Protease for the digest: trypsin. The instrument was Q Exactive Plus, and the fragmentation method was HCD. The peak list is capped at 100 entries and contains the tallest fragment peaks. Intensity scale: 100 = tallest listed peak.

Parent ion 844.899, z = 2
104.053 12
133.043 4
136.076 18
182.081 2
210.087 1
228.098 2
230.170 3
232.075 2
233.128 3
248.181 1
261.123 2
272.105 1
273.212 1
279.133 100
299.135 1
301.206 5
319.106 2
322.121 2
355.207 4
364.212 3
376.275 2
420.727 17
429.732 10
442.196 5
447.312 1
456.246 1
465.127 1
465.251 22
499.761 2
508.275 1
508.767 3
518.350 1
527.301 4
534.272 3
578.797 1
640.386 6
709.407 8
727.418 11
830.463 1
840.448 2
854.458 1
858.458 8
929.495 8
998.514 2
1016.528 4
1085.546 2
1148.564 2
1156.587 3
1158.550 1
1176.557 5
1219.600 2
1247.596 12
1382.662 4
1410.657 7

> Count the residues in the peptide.
13 amino acid residues.

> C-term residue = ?
Y, tyrosine.

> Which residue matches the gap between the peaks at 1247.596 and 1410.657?
gap=163.061; residue=tyrosine (Y); residue mass=163.063

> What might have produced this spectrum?
(tmt)-APELSMASC(cam)AYPY
ID confidence: 99%
Runners-up: -

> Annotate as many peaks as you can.
immonium M = 104.05 | immonium C(cam) = 133.04 | immonium Y = 136.08 | y1 = 182.08 | whole tag = 230.17 | int(C(cam)A) = 232.08 | y2-H2O = 261.12 | a1 = 273.21 | y2 = 279.13 | b1 = 301.21 | int(ASC(cam)) = 319.11 | y3 = 442.20 | b3 = 527.30 | b4 = 640.39 | b5-H2O = 709.41 | b5 = 727.42 | a6 = 830.46 | b6-H2O = 840.45 | b6 = 858.46 | b7 = 929.50 | b8-H2O = 998.51 | b8 = 1016.53 | a9 = 1148.56 | b9-H2O = 1158.55 | b9 = 1176.56 | a10 = 1219.60 | b10 = 1247.60 | a11 = 1382.66 | b11 = 1410.66

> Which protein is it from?
Pyridine nucleotide-disulfide oxidoreductase (E8L03_03750, A0ABX6NCM5), residues 37 to 49 (shared; other genes: 1).

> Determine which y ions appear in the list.
y1, y2 and y3.

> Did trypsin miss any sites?
Missed sites: 0.